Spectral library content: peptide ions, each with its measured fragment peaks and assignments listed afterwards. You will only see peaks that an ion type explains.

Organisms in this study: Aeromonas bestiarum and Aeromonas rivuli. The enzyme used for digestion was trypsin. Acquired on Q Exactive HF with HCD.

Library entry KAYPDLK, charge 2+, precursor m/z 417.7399
129.1025 100 y1-H2O
130.0865 27 y1-NH3
136.0761 12 Y immonium
147.1130 38 y1
182.1288 3 b2-H2O
183.1135 12 b2-NH3
200.1400 10 b2
213.0875 12 int(PD)
233.1293 2 int(YP-CO)
242.1864 7 y2-H2O
260.1971 28 y2
261.1250 2 int(YP)
326.1719 5 int(PDL)
345.1927 3 b3-H2O
346.1787 1 b3-NH3
363.2029 3 b3
376.1497 6 int(YPD)
454.2697 2 y4-H2O
472.2784 6 y4
575.2824 2 b5
Confidence in the match: 0.95

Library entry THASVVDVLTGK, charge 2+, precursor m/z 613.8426
129.1024 100 y1-H2O
130.0863 5 y1-NH3
147.1127 5 y1
186.1236 15 y2-H2O
204.1346 7 y2
221.1035 5 b2-H2O
239.1134 23 b2
305.1834 6 y3
310.1506 6 b3
418.2663 4 y4
517.3372 4 y5
988.5665 4 y10
Confidence in the match: 0.99